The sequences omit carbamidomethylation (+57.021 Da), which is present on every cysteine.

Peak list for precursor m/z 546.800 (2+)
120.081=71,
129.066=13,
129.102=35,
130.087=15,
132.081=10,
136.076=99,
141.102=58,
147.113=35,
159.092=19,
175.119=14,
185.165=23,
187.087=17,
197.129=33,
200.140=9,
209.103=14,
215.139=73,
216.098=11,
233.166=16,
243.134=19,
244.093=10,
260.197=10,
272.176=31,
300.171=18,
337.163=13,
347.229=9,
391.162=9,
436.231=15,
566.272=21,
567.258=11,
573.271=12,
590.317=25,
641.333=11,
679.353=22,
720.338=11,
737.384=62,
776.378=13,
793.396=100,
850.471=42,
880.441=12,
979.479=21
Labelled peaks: 147.113 y(1); 260.197 y(2); 347.229 y(3); 590.317 y(5); 737.384 y(6); 850.471 y(7); 243.134 b(2); 129.102 y(1)-18; 130.087 y(1)-17; 215.139 a(2); 391.162 internal FNE; 120.081 imm F
Shortlist:
- EIIFNESIK (0.99)
Theoretical neutral mass: 1091.5863 Da
Explained intensity: 38%
Backbone bonds with an ion: 6 of 8
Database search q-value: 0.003
Apparently also in the isolation window: LWNLNNYR (2+), giving 175.119 y(1); 300.171 b(2); 566.272 y(4); 679.353 y(5); 793.396 y(6); 979.479 y(7)

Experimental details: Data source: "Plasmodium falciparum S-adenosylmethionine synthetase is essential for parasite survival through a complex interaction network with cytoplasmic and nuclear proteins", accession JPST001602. The sample: organism: Plasmodium falciparum; strain: NF54; extract: streptavidin pull-down of biotinylated proteins; method: nanoLC-MS/MS Orbitrap Exploris 480 DDA positive mode. Proteins were cut into peptides with trypsin. The data were collected using HCD fragmentation.